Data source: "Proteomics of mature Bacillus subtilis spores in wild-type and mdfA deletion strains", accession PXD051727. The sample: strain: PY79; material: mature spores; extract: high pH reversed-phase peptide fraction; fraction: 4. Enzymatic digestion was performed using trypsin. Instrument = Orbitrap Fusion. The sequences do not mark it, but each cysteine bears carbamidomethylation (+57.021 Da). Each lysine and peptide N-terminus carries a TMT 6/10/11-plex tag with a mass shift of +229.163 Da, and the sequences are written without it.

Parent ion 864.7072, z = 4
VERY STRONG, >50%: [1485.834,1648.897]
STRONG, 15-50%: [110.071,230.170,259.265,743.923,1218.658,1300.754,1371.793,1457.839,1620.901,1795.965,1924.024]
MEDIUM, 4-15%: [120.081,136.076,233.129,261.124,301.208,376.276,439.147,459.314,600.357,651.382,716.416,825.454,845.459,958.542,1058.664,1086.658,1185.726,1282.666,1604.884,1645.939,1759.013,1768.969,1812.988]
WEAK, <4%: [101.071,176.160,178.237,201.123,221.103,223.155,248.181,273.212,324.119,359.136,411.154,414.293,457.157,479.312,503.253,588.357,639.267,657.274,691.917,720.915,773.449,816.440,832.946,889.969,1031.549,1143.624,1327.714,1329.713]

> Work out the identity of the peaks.
376.28 y1 +K
1282.67 y8
301.21 b1 +A
414.29 b2 +L
600.36 b4 +AD
479.31 b5++ +K
1086.66 b6 +E
1185.73 b7 +V
1300.75 b8 +D
1371.79 b9 +A
1485.83 b10 +N
1648.90 b11 +Y
1795.97 b12 +F
1924.02 b13 +Q
459.31 y2-CH4SO
588.36 y3-CH4SO
716.42 y4-CH4SO
845.46 y5-CH4SO
958.54 y6-CH4SO
1218.66 y8-CH4SO
816.44 b11-NH3++
889.97 b12-NH3++
1329.71 b19-H2O++
273.21 a1
1058.66 a6
1457.84 a10
1620.90 a11
233.13 int(PY-CO)
261.12 int(PY)
503.25 int(PYLE)
101.07 imm Q
110.07 imm H
120.08 imm F
136.08 imm Y
230.17 tag ion

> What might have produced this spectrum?
ALADKEVDANYFQHIPYLEQEM[Oxidation]K
Probability correct: 99%

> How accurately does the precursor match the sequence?
theoretical_mz=864.7086; error=-1.6 ppm.

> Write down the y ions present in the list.
y1 and y8.

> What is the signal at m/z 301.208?
That peak, m/z 301.208, is b1: the first residue (A), charge 1+.

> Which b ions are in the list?
b1, b2, b4, b5, b6, b7, b8, b9, b10, b11, b12 and b13.